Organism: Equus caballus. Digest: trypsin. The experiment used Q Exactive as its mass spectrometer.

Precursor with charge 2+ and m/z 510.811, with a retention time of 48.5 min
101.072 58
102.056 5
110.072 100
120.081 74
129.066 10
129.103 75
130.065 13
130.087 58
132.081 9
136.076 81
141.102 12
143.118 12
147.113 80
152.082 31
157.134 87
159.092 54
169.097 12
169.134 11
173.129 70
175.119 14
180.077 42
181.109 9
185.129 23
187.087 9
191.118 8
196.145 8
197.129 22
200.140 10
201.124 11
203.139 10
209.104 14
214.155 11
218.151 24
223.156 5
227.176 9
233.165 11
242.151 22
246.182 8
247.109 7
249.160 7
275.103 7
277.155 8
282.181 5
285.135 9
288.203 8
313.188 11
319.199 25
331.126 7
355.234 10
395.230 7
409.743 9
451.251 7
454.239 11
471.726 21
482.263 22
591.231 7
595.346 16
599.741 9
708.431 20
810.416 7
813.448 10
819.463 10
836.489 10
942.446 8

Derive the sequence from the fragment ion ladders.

The precursor, m/z 510.811 with charge state 2+, has neutral mass 1019.607 Da.

y-ion ladder, read starting at the C-terminus, from H2O plus a proton (19.018):
y1 147.113: +128.095 = K
y2 218.151: +71.038 = A
y3 319.199: +101.048 = T
y4 482.263: +163.064 = Y
y5 595.346: +113.083 = L/I
y6 708.431: +113.085 = L/I
y7 836.489: +128.058 = Q
Delta mass, final y ion to intact peptide (MH+): 184.13 = a gap that could be A + L/I

The b series is read from the N-terminus and starts from a proton (1.007):
b2 185.129: +184.122 = a gap that could be A + L/I
b3 313.188: +128.059 = Q

Result: [gap 184.122]QLLYTAK, incomplete where a mass is shown. L stands for leucine or isoleucine, which have the same mass.

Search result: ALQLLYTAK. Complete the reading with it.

The gap of 184.122 is AL, calculated 184.121.
Whole peptide: calculated 1019.602 Da, measured 1019.607.

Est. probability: 99%
Assigned peaks:
Q immonium 101.072
y1-H2O 129.103
y1-NH3 130.087
Y immonium 136.076
y1 147.113
a2 157.134
b2 185.129
y2-H2O 200.140
y2-NH3 201.124
y2 218.151
b3 313.188
y3 319.199
int LQL 355.234
y7-H2O^2+ 409.743
y4 482.263
y5 595.346
y6 708.431
y7-NH3 819.463
y7 836.489